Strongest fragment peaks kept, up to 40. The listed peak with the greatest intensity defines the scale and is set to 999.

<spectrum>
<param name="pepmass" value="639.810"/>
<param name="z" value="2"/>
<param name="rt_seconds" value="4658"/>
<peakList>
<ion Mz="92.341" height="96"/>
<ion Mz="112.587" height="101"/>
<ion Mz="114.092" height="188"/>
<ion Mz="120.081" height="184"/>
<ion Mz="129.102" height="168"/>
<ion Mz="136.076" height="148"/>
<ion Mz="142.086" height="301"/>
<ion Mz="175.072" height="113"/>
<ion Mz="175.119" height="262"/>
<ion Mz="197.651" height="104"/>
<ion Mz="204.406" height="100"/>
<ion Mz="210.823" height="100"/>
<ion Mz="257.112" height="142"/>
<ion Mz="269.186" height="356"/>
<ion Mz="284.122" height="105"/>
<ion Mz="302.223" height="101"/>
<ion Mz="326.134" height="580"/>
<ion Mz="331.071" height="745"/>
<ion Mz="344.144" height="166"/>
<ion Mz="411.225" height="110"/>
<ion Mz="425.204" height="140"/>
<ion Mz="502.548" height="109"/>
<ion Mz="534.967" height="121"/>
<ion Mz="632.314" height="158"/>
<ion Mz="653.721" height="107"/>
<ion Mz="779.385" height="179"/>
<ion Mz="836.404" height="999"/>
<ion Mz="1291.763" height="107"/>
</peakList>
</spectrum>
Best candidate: [+42.0106]-VDSVGFAEAWR (0.99)
Elemental formula: C58H83N15O18
Monoisotopic mass: 1277.6041 Da
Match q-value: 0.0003
Order not fixed by the main ion series: A7-W10
What each peak is:
a1 114.092
imm(F) 120.081
b1 142.086
y1 175.119
b2 257.112
b3-H2O 326.134
b3 344.144
b4-H2O 425.204
y5 632.314
y6 779.385
y7 836.404

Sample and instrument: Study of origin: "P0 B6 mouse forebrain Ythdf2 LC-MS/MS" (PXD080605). The sample derives from Mus musculus. Enzyme used for proteolysis: trypsin. These are HCD spectra acquired on Q Exactive Plus.